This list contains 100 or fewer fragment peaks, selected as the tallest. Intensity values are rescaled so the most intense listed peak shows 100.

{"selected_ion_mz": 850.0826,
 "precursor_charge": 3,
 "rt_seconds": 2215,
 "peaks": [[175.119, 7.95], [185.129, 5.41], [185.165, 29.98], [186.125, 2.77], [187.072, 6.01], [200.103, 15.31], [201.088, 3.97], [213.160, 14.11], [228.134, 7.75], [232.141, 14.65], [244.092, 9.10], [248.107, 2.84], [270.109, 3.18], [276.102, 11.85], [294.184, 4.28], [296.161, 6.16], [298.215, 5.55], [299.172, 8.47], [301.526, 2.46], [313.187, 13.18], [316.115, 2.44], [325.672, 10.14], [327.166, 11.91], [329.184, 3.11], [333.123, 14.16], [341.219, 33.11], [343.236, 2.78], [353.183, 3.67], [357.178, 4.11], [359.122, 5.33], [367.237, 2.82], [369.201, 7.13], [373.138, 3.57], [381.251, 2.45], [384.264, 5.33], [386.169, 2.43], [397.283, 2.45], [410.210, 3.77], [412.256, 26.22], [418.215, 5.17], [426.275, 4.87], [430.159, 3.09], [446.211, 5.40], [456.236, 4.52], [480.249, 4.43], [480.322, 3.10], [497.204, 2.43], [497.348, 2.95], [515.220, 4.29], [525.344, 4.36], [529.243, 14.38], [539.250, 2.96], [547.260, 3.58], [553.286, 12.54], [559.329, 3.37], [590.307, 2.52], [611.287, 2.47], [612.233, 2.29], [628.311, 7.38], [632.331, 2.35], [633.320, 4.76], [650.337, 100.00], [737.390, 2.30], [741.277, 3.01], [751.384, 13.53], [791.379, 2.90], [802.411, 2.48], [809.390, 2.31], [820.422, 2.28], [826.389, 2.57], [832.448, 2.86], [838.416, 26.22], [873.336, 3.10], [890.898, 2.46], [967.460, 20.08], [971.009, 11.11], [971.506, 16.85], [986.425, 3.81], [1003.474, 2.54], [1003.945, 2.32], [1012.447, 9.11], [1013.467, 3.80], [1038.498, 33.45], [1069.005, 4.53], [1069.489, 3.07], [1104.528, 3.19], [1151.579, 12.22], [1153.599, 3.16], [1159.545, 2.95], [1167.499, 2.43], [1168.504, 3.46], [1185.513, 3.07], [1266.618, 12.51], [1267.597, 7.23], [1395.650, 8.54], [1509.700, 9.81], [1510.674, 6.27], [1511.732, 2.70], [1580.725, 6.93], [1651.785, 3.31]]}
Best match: LVQALGGEEAANEDIAESTPPSHGR (prob. 99%)
Mods: none
Molecular formula: C106H170N32O41
Matched intensity: 69%
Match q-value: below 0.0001
Neutral mass: 2547.226 Da
Peak identities: 175.119 is y(1); 232.141 is y(2); 369.201 is y(3); 456.236 is y(4); 553.286 is y(5); 650.337 is y(6); 325.672 is y(6)++; 751.384 is y(7); 838.416 is y(8); 967.460 is y(9); 1038.498 is y(10); 1151.579 is y(11); 1266.618 is y(12); 1395.650 is y(13); 1509.700 is y(14); 1580.725 is y(15); 1651.785 is y(16); 826.389 is y(16)++; 890.898 is y(17)++; 1012.447 is y(20)++; 1069.005 is y(21)++; 213.160 is b(2); 341.219 is b(3); 412.256 is b(4); 525.344 is b(5); 1153.599 is b(12); 632.331 is y(6)-H2O; 1003.945 is y(20)-NH3++; 1159.545 is y(23)-H2O++; 185.165 is a(2); 384.264 is a(4); 497.348 is a(5); 185.129 is internal-AL; 187.072 is internal-GE; 200.103 is internal-QA; 201.088 is internal-EA; 228.134 is internal-VQ; 244.092 is internal-NE; 296.161 is internal-TPP; 299.172 is internal-VQA; 313.187 is internal-QAL; 316.115 is internal-GEE; 357.178 is internal-LGGE; 359.122 is internal-NED; 373.138 is internal-GGEE; 386.169 is internal-EAAN; 430.159 is internal-ANED

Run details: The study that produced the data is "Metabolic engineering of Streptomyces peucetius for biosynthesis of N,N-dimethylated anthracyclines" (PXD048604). Sample from Streptomyces peucetius subsp. caesius. Proteins were proteolysed with trypsin. Spectra were recorded on Q Exactive HF using HCD fragmentation.